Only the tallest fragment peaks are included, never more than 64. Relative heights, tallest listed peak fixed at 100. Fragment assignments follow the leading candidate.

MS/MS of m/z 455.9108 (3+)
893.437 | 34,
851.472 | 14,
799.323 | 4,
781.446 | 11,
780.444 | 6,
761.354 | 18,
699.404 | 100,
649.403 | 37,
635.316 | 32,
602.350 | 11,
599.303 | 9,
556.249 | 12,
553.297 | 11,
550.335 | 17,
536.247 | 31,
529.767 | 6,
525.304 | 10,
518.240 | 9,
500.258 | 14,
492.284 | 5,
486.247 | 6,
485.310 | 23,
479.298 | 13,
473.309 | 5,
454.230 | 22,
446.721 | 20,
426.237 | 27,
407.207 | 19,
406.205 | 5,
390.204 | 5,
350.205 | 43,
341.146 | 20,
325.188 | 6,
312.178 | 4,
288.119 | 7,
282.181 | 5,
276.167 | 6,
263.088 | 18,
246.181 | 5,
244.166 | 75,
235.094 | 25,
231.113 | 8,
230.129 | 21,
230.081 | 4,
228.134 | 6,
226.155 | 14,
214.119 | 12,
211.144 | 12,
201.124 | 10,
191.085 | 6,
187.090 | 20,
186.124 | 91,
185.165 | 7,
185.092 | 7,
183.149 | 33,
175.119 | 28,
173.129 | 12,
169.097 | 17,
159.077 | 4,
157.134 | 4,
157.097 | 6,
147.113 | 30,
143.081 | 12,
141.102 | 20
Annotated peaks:
| m/z | ion |
|---|---|
| 175.119 | y1 |
| 312.178 | y2 |
| 500.258 | y4 |
| 761.354 | y7 |
| 486.247 | y9^2 |
| 529.767 | y10^2 |
| 211.144 | b2 |
| 492.284 | b5 |
| 183.149 | a2 |
What it could be:
* LPPSPLSSSTSHR - 90%
Mods: none; Monoisotopic mass: 1364.7048 Da; Precursor mass error: +4.2 ppm; Explained intensity: 11%; Backbone bonds with an ion: 8 of 12; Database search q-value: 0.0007; Protein match: Zinc finger CCCH-type antiviral protein 1 (Zc3hav1, Q3UPF5); Protein positions: 535-547; Stretches of unproven order: L1-P2, T10-S11

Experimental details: The sample derives from Mus musculus. Sample conditions: material: RNA pull-down eluate from differentiated neuronal cell lysate; extract: desthiobiotinylated RNA affinity purification. Protein digestion was performed with trypsin. Instrument of acquisition: Q Exactive HF. Note that fragments of known charge are reported as if singly charged.